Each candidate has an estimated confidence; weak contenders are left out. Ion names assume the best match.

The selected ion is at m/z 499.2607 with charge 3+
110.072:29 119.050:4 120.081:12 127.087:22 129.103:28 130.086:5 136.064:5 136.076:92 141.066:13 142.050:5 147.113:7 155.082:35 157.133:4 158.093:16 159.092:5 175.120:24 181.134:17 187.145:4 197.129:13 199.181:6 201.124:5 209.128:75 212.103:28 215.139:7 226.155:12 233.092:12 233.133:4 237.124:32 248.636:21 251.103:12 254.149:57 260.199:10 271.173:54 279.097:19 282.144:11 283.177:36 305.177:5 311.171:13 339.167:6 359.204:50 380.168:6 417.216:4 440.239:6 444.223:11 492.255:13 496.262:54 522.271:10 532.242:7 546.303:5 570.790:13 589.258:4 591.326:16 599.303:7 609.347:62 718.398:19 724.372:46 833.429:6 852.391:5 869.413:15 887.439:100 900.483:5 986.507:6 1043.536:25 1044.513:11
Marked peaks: nothing assigned
Peptide: unknown
Observed mass: 1494.760 Da

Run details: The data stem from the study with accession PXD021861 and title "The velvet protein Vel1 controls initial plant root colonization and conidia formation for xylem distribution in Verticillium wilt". Organism: Verticillium dahliae JR2. The sample: strain: JR2; material: mycelium; medium: potato dextrose medium; time: 72 h growth; extract: GFP-Trap affinity pull-down. Proteolytic enzyme: trypsin. Data acquired on Q Exactive HF. These are deconvoluted peaks, so an ion of higher charge, the precursor included, can appear at its 1+ m/z.